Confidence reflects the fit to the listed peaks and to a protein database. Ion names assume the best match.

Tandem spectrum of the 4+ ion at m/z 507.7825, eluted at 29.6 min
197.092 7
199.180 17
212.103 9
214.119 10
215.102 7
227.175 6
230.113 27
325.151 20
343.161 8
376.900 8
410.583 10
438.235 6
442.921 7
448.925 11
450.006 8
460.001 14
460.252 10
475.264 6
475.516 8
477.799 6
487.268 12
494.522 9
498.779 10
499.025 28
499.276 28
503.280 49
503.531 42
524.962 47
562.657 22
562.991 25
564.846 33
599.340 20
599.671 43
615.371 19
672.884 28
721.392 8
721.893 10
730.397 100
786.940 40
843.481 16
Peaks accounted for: 564.85 [y11++], 376.90 [y11+++], 615.37 [y12++ +T], 410.58 [y12+++], 672.88 [y13++ +D], 448.93 [y13+++], 730.40 [y14++ +D], 487.27 [y14+++], 786.94 [y15++ +I], 524.96 [y15+++], 843.48 [y16++ +I], 562.66 [y16+++], 215.10 [b2 +(+42.01)-AT], 343.16 [b3 +Q], 721.39 [y14-H2O++], 197.09 [b2-H2O], 325.15 [b3-H2O], 438.24 [b4-H2O], 503.28 [p-H2O++++], 503.53 [p-NH3++++], 199.18 [internal II-CO], 212.10 [internal TQ-H2O], 227.18 [internal II], 230.11 [internal TQ], 562.99 [y16+++ isotope], 721.89 [y14-H2O++ isotope]
Likeliest peptide: (+42.01)-ATQIIDDTPKTKGKRSGLG (confidence 0.90)
Modifications: acetylation on the N-terminus
Calculated monoisotopic mass: 2027.1011 Da
Precursor mass error: -0.1 ppm
Cleavages seen: 7 of 18
From protein: Photosystem II reaction center protein H (psbH, Q6YXN1)
Protein's organism: Physcomitrium patens
Residues the ladder does not order: A1-T2, P9-G19

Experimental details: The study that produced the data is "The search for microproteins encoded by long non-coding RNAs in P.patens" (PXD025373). The sample originates from Physcomitrium patens. Note that the peptides were measured with no protease digestion. Run on Q Exactive HF, fragmented with HCD.